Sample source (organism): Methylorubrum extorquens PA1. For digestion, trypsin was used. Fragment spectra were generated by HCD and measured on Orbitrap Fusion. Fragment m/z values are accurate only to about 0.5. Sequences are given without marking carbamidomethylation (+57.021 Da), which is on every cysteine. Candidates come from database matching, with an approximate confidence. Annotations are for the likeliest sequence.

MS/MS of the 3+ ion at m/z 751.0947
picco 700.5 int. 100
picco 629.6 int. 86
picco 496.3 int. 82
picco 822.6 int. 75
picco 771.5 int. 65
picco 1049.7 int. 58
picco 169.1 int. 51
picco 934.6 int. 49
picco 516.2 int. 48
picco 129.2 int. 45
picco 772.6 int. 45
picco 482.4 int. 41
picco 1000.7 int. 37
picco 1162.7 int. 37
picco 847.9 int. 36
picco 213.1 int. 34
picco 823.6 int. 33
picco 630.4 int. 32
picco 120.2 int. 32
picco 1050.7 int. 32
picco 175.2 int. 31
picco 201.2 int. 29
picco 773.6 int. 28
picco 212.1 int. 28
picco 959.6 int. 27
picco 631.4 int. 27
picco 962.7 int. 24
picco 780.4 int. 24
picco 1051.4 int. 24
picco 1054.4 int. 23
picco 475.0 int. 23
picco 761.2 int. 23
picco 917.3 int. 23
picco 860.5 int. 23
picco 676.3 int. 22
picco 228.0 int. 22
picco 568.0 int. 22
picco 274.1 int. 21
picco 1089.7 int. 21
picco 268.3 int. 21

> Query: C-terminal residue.
That is arginine (R).

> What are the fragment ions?
- 175.2: y1
- 274.1: y2
- 516.2: y4
- 629.6: y5
- 700.5: y6
- 771.5: y7
- 934.6: y8
- 1049.7: y9
- 1162.7: y10
- 228.0: b4 2+
- 822.6: b8
- 496.3: b10 2+
- 1089.7: b11
- 201.2: a2
- 962.7: a10
- 630.4: y5 13C
- 823.6: b8 13C
- 1050.7: y9 13C

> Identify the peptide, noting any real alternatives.
IDKPSAPIPAVLDYAAIEIVR, probability 99%

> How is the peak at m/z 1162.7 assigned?
The ion y10 gives the peak at m/z 1162.7; it corresponds to the last 10 residues (LDYAAIEIVR), charge 1+.

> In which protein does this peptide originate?
7,8-dihydroneopterin aldolase (folB, A0A2N9ATU1), residues 102 to 122 (other genes whose proteins hold it: 1).